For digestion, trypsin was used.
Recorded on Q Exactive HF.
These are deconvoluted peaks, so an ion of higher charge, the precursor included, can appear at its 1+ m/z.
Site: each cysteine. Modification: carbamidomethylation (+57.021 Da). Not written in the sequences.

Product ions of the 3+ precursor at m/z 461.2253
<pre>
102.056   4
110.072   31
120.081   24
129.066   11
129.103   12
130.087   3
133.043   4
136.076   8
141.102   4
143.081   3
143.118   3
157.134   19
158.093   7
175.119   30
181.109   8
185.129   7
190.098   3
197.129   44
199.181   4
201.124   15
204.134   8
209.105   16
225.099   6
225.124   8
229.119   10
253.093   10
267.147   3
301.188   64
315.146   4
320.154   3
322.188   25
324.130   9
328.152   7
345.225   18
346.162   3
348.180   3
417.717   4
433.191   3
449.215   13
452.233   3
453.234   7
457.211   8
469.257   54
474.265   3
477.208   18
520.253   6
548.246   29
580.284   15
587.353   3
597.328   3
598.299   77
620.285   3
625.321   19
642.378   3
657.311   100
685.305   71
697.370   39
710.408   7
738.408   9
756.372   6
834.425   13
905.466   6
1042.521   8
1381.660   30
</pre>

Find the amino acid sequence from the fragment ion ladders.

The precursor is at m/z 461.2253, its charge is 3+, and its neutral mass is 1380.654 Da.

The y ladder begins at 19.018 (water plus a proton) and is read from the C-terminus:
y1 175.119: +156.101 = R
y2 322.188: +147.069 = F
y3 469.257: +147.069 = F
y4 598.299: +129.042 = E
y5 697.370: +99.071 = V
y6 834.425: +137.055 = H
y7 905.466: +71.041 = A
y8 1042.521: +137.055 = H
Delta (MH+ - last y): 339.14 = a stretch of undetermined residues

Reading the b ions from the N-terminus, with a proton (1.007) as the start:
b 225.124: +224.117 = a stretch of undetermined residues
b 477.208: +252.084 = maybe D + H; order not shown
b 548.246: +71.038 = A
b 685.305: +137.059 = H

b 225.124 plus y 1042.521 differs from the neutral mass plus two protons by 115.02 = D

Putting the steps together: <gap 224.117>DHAHVEFFR. This is not a full sequence.

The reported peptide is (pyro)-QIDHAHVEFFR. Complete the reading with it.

224.117: (pyro)-QI, 224.116 by calculation
Peptide mass: 1380.657 Da (calculated).

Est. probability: 0.99
What each peak is:
mz,ion
175.12,y1
322.19,y2
469.26,y3
598.30,y4
697.37,y5
834.43,y6
417.72,y6++
905.47,y7
453.23,y7++
1042.52,y8
348.18,y8+++
225.12,b2
477.21,b4
548.25,b5
685.31,b6
457.21,b8++
158.09,y1-NH3
452.23,y3-NH3
580.28,y4-H2O
197.13,a2
449.22,a4
520.25,a5
657.31,a6
1381.66,parent
181.11,internal HA-CO
201.12,internal ID-CO
209.11,internal HA
225.10,internal DH-CO
229.12,internal ID
253.09,internal DH
324.13,internal DHA
346.16,internal HAH
102.06,immonium E
110.07,immonium H
120.08,immonium F